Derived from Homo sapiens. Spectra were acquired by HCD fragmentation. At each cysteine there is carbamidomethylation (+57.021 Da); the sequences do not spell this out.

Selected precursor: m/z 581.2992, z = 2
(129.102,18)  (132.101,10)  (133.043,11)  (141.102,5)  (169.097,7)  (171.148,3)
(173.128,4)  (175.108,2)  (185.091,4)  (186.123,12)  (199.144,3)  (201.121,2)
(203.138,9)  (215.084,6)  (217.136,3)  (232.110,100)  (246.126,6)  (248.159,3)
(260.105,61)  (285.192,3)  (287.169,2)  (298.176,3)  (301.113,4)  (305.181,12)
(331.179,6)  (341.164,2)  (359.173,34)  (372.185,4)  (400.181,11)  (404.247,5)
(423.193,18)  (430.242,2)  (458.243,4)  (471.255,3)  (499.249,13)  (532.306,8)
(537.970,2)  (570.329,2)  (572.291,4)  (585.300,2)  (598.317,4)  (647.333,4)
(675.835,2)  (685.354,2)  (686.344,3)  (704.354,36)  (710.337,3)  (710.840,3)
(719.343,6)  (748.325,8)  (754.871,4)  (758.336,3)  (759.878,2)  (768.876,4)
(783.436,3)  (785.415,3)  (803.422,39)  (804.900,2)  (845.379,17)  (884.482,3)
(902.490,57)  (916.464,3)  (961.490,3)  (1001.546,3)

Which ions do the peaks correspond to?
y2 +KT at 248.16; y3 +G at 305.18; y4 +V at 404.25; y6 +GA at 532.31; y7 +D at 647.33; y8 +G at 704.35; y9 +V at 803.42; y10 +V at 902.49; b2 +CV at 260.11; b3 +V at 359.17; b4 +V at 458.24; y3-18 at 287.17; y8-18 at 686.34; y9-18 at 785.42; y10-18 at 884.48; b3-18 at 341.16; a1 at 133.04; a2 at 232.11; a3 at 331.18; parent-18^2 at 572.29; int(VV-28) at 171.15; int(GK) at 186.12; int(VV) at 199.14; int(VGK) at 285.19; int(GDGA) at 301.11

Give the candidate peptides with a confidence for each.
CVVVGDGAVGKT
Confidence in the match: almost certain, 99%
Also possible: none